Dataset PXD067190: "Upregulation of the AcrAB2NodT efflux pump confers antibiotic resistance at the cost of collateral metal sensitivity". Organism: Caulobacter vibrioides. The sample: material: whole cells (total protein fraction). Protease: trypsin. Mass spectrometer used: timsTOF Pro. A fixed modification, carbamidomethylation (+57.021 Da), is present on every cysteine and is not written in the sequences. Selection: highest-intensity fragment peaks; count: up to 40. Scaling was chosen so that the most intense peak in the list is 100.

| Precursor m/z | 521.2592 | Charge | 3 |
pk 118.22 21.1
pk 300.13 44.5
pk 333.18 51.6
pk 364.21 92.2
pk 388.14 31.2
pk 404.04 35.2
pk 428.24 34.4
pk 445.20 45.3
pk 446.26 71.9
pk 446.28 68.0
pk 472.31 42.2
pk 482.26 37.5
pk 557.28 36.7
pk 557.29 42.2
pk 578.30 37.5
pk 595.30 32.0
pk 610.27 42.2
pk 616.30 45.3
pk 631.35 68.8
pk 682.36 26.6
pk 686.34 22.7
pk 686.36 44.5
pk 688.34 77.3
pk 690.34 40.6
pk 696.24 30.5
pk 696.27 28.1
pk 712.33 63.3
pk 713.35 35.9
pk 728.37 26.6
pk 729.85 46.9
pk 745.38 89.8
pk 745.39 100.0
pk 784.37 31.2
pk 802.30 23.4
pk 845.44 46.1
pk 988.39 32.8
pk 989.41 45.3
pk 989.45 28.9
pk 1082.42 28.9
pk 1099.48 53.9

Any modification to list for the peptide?
No modifications to list.

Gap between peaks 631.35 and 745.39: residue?
A difference of 114.04 is observed; it matches asparagine (N), residue mass 114.04.

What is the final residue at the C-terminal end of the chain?
R, arginine.

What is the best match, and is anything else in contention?
ADKLEEMNGQISAR
Certainty: 99%
Alternatives: none close

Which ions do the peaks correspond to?
ion	m/z
y(4)	446.26
y(6)	631.35
y(7)	745.39
y(12)²⁺	688.34
b(4)	428.24
b(5)	557.29
b(6)	686.34
y(7)-NH3	728.37
b(10)-NH3	1099.48
int(NGQ)	300.13

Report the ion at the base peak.
The signal at m/z 745.39 corresponds to y(7), namely the last 7 residues (NGQISAR), charge 1+.